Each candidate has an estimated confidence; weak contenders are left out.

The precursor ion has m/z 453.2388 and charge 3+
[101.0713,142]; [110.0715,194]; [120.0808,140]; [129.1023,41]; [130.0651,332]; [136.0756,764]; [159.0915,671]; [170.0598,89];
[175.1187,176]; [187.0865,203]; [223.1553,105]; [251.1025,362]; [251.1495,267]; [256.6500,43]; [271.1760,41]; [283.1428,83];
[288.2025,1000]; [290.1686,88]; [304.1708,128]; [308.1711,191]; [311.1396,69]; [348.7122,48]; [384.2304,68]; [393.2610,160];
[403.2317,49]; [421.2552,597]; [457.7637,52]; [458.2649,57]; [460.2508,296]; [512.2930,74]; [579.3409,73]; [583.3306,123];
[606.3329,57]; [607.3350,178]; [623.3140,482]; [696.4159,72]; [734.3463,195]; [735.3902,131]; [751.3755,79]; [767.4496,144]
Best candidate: HLGIWQYGDIR
Certainty: confident, 99%
Modified residues: none
Calculated mass: 1356.6939 Da
Error: +0.5 ppm
Bonds covered: 9 of 10
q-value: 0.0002
Neutral mass: 1356.695 Da
Interpreted peaks:
- 101.0713: immonium Q
- 110.0715: immonium H
- 136.0756: immonium Y
- 159.0915: immonium W
- 175.1187: y1+
- 223.1553: a2+
- 251.1495: b2+
- 271.1760: y2-NH3+
- 288.2025: y2+
- 304.1708: b5++
- 308.1711: b3+
- 393.2610: a4+
- 403.2317: y3+
- 421.2552: b4+
- 460.2508: y4+
- 579.3409: a5+
- 607.3350: b5+
- 623.3140: y5+
- 734.3463: y6-NH3+
- 735.3902: b6+
- 751.3755: y6+

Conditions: Experimental condition: material: salivary glands (mature females); extract: soluble protein, trypsin digest. The digesting enzyme was trypsin. The mass spectrometer used for acquisition was Q Exactive Plus.